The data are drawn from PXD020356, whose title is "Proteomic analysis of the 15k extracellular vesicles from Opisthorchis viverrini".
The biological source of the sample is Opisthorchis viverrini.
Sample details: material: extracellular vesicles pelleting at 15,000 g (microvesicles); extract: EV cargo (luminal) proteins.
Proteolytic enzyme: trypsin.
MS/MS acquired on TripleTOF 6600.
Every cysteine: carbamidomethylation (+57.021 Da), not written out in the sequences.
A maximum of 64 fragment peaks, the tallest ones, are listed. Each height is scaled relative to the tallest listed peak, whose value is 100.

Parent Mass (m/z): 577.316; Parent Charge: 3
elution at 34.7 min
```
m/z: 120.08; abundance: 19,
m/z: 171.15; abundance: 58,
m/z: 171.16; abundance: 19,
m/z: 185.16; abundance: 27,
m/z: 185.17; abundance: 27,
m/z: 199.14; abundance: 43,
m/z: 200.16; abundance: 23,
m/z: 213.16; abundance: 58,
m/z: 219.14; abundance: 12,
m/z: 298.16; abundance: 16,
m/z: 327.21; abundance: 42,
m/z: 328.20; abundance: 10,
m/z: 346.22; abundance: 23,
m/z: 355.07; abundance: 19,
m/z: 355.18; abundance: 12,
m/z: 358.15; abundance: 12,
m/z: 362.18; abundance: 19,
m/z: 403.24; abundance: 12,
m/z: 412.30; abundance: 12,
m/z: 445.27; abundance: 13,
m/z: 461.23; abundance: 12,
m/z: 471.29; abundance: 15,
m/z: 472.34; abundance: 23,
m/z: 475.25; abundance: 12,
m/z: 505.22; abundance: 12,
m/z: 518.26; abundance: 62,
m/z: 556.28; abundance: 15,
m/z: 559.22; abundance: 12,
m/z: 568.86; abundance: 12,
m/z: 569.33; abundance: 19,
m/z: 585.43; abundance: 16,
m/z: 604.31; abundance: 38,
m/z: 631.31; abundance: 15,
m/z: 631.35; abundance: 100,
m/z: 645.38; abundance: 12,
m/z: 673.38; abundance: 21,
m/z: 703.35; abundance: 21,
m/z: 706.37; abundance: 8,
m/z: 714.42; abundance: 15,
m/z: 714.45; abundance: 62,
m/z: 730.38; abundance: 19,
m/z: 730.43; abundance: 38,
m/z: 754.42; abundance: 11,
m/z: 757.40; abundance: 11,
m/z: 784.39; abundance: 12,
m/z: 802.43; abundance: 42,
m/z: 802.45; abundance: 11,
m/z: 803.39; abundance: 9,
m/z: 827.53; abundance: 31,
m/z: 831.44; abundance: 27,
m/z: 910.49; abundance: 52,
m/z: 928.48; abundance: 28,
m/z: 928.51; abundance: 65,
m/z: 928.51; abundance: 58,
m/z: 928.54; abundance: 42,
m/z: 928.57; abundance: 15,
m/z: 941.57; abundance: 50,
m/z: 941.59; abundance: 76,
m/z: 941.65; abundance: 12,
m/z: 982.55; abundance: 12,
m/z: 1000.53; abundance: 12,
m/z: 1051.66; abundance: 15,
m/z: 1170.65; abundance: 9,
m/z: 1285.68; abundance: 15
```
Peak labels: 199.14: b_2; 328.20: b_3-H2O; 346.22: b_3; 475.25: int. FVDL; 518.26: y_4; 631.35: y_5; 673.38: b_6; 757.40: y_13-H2O 2+; 802.43: b_7; 910.49: y_8-H2O; 928.51: y_8; 1000.53: b_9; 1170.65: y_10; 1285.68: y_11
Proposed peptide: VVFVDLEPTVIDEVR
Probability correct: 99%
Modified residues: none
Chemical formula: C79H128N18O25
Calculated monoisotopic mass: 1728.9298 Da
Backbone bonds with an ion: 9 of 14
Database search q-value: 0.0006
Stretches of unproven order: P8-T9, D12-R15